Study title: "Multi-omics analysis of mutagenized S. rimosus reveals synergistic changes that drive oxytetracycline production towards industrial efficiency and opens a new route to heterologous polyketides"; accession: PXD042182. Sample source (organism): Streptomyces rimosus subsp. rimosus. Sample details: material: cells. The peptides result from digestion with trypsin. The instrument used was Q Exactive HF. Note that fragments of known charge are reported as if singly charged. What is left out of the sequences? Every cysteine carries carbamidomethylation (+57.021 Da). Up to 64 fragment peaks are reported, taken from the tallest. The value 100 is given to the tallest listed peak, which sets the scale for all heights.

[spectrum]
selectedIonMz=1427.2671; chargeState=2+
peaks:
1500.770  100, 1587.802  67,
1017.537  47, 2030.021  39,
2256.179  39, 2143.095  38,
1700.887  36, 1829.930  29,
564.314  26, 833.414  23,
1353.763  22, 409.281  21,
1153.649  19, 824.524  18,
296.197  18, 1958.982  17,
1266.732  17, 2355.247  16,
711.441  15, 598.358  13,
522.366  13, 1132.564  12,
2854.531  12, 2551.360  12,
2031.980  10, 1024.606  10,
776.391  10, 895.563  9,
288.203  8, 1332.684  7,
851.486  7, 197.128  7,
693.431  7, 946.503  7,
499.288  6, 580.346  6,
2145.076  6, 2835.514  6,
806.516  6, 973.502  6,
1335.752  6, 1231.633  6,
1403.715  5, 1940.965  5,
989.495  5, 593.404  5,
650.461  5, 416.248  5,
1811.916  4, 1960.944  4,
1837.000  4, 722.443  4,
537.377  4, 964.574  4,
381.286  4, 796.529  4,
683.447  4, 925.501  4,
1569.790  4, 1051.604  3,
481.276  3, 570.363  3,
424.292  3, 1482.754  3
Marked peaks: 197.128: PV internal; 288.203: y2; 296.197: PVV internal; 409.281: PVVL internal; 424.292: KPVV internal; 481.276: b5-H2O; 499.288: b5; 522.366: PVVLI internal; 564.314: y4; 570.363: a6; 580.346: b6-H2O; 593.404: PVVLIA internal; 598.358: b6; 683.447: a7; 693.431: b7-H2O; 711.441: b7; 776.391: y6; 796.529: a8; 806.516: b8-H2O; 824.524: b8; 833.414: y7; 895.563: b9; 946.503: y8; 1017.537: y9; 1024.606: b10; 1132.564: y10; 1153.649: b11; 1231.633: y11; 1266.732: b12; 1332.684: y12; 1335.752: b13-H2O; 1353.763: b13; 1403.715: y13; 1482.754: y14-H2O; 1500.770: y14; 1569.790: y15-H2O; 1587.802: y15; 1700.887: y16; 1811.916: y17-H2O; 1829.930: y17; 1837.000: b18; 1940.965: y18-H2O; 1958.982: y18; 2030.021: y19; 2143.095: y20; 2256.179: y21; 2355.247: y22; 2551.360: y24
Interpretation: SSKPVVLIAEELSPATVDALGPDFEIR (confident)
Precursor mass error: +0.9 ppm | Intensity explained: 90% | Backbone bonds with an ion: 20 of 26 | Protein: D-3-phosphoglycerate dehydrogenase (serA1, A0ABY3YXS1) | Residues: 2-28 | Organism: Streptomyces rimosus | Measured neutral mass: 2852.520 Da